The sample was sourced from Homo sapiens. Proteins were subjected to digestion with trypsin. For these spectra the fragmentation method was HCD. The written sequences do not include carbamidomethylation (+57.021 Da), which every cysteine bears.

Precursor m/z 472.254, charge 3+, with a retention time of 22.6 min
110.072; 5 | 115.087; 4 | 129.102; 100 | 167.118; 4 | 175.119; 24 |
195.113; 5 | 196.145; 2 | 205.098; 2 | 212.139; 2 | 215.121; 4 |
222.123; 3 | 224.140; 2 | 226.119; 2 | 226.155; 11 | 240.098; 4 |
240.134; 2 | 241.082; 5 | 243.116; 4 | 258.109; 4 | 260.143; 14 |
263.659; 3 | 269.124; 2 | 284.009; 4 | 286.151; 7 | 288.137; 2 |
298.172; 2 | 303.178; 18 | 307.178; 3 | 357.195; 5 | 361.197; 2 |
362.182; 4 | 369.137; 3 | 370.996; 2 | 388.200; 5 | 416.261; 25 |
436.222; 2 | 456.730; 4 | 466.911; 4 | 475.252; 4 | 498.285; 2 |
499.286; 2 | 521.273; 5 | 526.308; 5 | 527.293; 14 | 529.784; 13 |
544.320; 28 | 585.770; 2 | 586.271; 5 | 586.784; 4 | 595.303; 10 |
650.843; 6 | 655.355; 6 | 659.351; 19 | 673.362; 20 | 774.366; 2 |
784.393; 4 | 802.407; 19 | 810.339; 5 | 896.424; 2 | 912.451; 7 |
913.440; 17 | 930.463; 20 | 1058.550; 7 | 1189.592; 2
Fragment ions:
  175.119 y1 +R
  303.178 y2 +Q
  416.261 y3 +L
  544.320 y4 +Q
  673.362 y5 +E
  802.407 y6 +E
  930.463 y7 +Q
  1058.550 y8 +K
  529.784 y8++
  1189.592 y9 +M
  595.303 y9++
  659.351 y10++ +K
  226.155 b2 +PK
  357.195 b3 +M
  307.178 b5++ +KQ
  436.222 b7++ +EE
  286.151 y2-NH3
  526.308 y4-H2O
  527.293 y4-NH3
  655.355 y5-H2O
  784.393 y6-H2O
  912.451 y7-H2O
  913.440 y7-NH3
  456.730 y7-H2O++
  521.273 y8-NH3++
  586.784 y9-NH3++
  650.843 y10-NH3++
  298.172 b5-H2O++
  240.098 internal QE-H2O
  258.109 internal QE
  260.143 internal KM
  388.200 internal MKQ
Best hit: PKMKQEEQLQR (99%)
Modifications: none
Theoretical neutral mass: 1413.7398 Da
Bond coverage: 10 of 10
Source protein: Galactosylgalactosylxylosylprotein 3-beta-glucuronosyltransferase 3 (B3GAT3, O94766)
Protein positions: 314-324
Organism: Homo sapiens
Stretches of unproven order: none